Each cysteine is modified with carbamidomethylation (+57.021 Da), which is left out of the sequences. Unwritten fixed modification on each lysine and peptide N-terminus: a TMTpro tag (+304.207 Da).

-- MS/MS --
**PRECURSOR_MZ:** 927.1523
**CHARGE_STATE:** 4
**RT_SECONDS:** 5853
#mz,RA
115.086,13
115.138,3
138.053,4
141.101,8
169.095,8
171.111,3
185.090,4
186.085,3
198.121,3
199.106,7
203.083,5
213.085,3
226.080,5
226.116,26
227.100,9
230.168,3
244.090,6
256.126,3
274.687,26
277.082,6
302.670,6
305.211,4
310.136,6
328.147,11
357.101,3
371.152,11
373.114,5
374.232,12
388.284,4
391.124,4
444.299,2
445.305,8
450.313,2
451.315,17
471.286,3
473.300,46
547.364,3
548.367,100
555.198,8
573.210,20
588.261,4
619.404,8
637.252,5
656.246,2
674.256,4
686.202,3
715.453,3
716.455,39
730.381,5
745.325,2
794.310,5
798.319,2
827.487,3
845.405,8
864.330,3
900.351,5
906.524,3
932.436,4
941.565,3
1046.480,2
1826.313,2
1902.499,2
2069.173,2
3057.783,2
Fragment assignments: PA-CO internal (141.101); PA internal (169.095); TP-CO internal (171.111); DP-CO internal (185.090); AN internal (186.085); PQ-CO internal (198.121); TP internal (199.106); DP internal (213.085); NE-H2O internal (226.080); PQ internal (226.116); PE internal (227.100); NE internal (244.090); PTG internal (256.126); y2++ (274.687); EM[+15.9949] internal (277.082); whole tag (305.211); PET-H2O internal (310.136); PET internal (328.147); PTGD internal (371.152); PCD internal (373.114); NEM[+15.9949] internal (391.124); y1+ (451.315); y6++ (471.286); b2-H3PO4+ (473.300); y2+ (548.367); PTGDSD internal (573.210); y3+ (619.404); y4+ (716.455); b4-H3PO4+ (730.381); y5-NH3+ (827.487); b5-H3PO4+ (845.405); b6-H3PO4+ (932.436); y6+ (941.565); b7-H3PO4+ (1046.480)
Potential peptides: {"S[+79.9663]VPCDSNEANEM[+15.9949]MPETPTGDSDPQPAPK": "50%", "S[+79.9663]VPCDSNEANEMM[+15.9949]PETPTGDSDPQPAPK": "35%"}
The fragments leave the site open.
Measured neutral mass: 3704.580 Da

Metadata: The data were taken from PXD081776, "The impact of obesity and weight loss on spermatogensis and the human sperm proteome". The sample originates from Homo sapiens. Digestion: trypsin. Instrument: Q Exactive (fragmentation by HCD).